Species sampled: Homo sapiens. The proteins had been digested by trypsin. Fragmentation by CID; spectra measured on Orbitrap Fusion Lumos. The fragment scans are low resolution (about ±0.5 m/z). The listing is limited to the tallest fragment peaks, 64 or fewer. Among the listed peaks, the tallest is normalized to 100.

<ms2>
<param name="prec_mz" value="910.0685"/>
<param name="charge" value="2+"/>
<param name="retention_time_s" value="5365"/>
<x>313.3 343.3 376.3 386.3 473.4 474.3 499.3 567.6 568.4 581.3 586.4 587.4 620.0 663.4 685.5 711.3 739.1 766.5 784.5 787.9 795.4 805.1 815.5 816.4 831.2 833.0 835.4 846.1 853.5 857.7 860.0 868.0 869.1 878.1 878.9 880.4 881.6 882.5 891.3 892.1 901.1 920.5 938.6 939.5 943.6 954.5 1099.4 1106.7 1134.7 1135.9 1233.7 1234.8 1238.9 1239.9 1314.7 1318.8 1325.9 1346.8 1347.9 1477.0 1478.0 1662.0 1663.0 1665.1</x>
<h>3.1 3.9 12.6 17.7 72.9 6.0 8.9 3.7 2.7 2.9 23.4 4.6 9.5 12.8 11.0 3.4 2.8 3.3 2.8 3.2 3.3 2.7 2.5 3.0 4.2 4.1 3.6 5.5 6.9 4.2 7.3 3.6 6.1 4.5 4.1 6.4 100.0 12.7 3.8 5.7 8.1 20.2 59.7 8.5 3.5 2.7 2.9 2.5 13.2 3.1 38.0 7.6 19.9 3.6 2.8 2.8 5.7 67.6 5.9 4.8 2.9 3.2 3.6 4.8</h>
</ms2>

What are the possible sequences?
[+229.1629]-IC[+47.9847]SK[+229.1629]PVVLPK[+229.1629] 0.90

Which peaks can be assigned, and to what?
881.6 (y6) | 473.4 (y2) | 1346.8 (b8) | 938.6 (b4) | 1233.7 (b7) | 586.4 (y3) | 920.5 (b4-H2O) | 1238.9 (y7) | 1134.7 (b6) | 663.4 (y8^2) | 882.5 (y6 iso1) | 376.3 (y1) | 685.5 (y4) | 620.0 (y7^2) | 939.5 (b4 iso1) | 901.1 (prec-H2O^2) | 1234.8 (b7 iso1) | 474.3 (y2 iso1) | 1347.9 (b8 iso1) | 1325.9 (y8) | 1477.0 (y9) | 587.4 (y3 iso1) | 343.3 (b1) | 1239.9 (y7 iso1) | 766.5 (y5-H2O) | 1478.0 (y9 iso1) | 581.3 (b3) | 739.1 (y9^2) | 784.5 (y5) | 1106.7 (a6)

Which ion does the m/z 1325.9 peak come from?
m/z 1325.9 = y8; the last 8 residues (SKPVVLPK), charge 1+.

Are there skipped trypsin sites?
None present.

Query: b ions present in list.
b1, b3, b4, b6, b7 and b8.

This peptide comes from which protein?
DNA-dependent protein kinase catalytic subunit (PRKDC, P78527), residues 490 to 499.